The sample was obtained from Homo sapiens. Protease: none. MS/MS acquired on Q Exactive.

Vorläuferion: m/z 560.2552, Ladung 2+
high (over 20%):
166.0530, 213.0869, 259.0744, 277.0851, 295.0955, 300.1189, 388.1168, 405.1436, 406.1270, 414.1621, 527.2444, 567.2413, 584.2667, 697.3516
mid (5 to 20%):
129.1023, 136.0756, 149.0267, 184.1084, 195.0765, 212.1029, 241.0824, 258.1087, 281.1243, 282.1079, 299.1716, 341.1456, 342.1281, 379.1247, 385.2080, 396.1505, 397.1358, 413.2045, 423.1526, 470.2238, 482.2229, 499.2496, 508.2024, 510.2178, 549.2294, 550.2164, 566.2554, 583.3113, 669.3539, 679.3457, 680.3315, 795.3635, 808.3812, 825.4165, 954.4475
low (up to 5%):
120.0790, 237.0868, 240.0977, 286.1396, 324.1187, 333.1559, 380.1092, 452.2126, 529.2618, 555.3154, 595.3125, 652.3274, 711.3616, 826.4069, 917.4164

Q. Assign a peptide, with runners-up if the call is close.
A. NPSDIGIQEM[+15.9949], 99%

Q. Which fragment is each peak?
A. y1 166.0530, y2 295.0955, y3 423.1526, b2 212.1029, b4 414.1621, b5 527.2444, b6 584.2667, b7 697.3516, b8 825.4165, b9 954.4475, y2-H2O 277.0851, y3-H2O 405.1436, y3-NH3 406.1270, y5-CH4SO 529.2618, b2-NH3 195.0765, b3-H2O 281.1243, b3-NH3 282.1079, b4-H2O 396.1505, b4-NH3 397.1358, b5-NH3 510.2178, b6-H2O 566.2554, b6-NH3 567.2413, b7-H2O 679.3457, b7-NH3 680.3315, b8-NH3 808.3812, a2 184.1084, a5 499.2496, a7 669.3539, QE-H2O internal 240.0977, QE internal 258.1087, DIG internal 286.1396, GIQ internal 299.1716, PSD internal 300.1189, PSDI internal 413.2045, PSDIG internal 470.2238, PSDIGI internal 583.3113

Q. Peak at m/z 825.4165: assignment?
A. The peak at m/z 825.4165 belongs to b8, i.e. the first 8 residues (NPSDIGIQ), charge 1+.

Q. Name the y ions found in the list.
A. y1, y2 and y3.

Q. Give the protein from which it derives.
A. Actin-related protein 6 (ACTR6, Q9GZN1), residues 283 to 292.